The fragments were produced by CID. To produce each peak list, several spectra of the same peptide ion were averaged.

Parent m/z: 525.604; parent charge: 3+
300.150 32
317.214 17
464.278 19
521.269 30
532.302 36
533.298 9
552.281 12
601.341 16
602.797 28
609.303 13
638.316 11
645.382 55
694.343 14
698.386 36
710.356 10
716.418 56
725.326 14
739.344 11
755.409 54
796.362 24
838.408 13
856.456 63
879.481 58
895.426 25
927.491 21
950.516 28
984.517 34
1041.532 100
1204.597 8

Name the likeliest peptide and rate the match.
#1 LADAYGGATGPHFAVK | 99%

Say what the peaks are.
317.214 [y3], 464.278 [y4], 601.341 [y5], 698.386 [y6], 755.409 [y7], 856.456 [y8], 927.491 [y9], 984.517 [y10], 1041.532 [y11], 521.269 [y11++], 1204.597 [y12], 602.797 [y12++], 638.316 [y13++], 300.150 [b3], 552.281 [int. PHFAV]

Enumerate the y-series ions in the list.
y3, y4, y5, y6, y7, y8, y9, y10, y11, y12 and y13.